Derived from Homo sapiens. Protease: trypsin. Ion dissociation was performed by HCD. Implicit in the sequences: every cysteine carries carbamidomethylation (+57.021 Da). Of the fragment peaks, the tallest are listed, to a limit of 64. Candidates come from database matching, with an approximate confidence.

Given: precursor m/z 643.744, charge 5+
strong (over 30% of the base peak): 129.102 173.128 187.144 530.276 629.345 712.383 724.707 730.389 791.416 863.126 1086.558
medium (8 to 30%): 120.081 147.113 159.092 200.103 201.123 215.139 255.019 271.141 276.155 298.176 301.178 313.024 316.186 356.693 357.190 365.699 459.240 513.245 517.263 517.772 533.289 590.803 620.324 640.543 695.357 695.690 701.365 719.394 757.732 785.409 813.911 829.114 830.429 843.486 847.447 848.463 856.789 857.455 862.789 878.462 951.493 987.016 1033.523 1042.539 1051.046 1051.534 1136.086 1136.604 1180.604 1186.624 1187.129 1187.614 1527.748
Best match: KMAQAVTLTVAQAFKVAFEFWQVSKEEK
Estimated confidence: secure
Mods: none
Monoisotopic mass: 3213.6896 Da
Protein: Low density lipoprotein receptor adapter protein 1 (LDLRAP1, Q5SW96)
Protein's organism: Homo sapiens
Precursor neutral mass: 3213.684 Da
Marked peaks: 147.113 is y1 | 276.155 is y2 | 533.289 is y4 | 620.324 is y5 | 719.394 is y6 | 847.447 is y7 | 1033.523 is y8 | 517.263 is y8 2+ | 1180.604 is y9 | 590.803 is y9 2+ | 1527.748 is y12 | 813.911 is y13 2+ | 951.493 is y15 2+ | 987.016 is y16 2+ | 1051.046 is y17 2+ | 1086.558 is y18 2+ | 724.707 is y18 3+ | 1136.086 is y19 2+ | 757.732 is y19 3+ | 1186.624 is y20 2+ | 791.416 is y20 3+ | 829.114 is y21 3+ | 862.789 is y22 3+ | 459.240 is b4 | 530.276 is b5 | 629.345 is b6 | 730.389 is b7 | 365.699 is b7 2+ | 843.486 is b8 | 129.102 is y1-H2O | 830.429 is y7-NH3 | 1042.539 is y17-NH3 2+ | 513.245 is b5-NH3 | 712.383 is b7-H2O | 356.693 is b7-H2O 2+ | 357.190 is b7-NH3 2+ | 173.128 is int VT-CO | 187.144 is int TL-CO | 200.103 is int AQ | 201.123 is int VT | 215.139 is int TL | 271.141 is int AQA | 298.176 is int TLT-H2O | 316.186 is int TLT | 120.081 is immonium F | 159.092 is immonium W | 863.126 is y22 3+ isotope | 1187.129 is y20 2+ isotope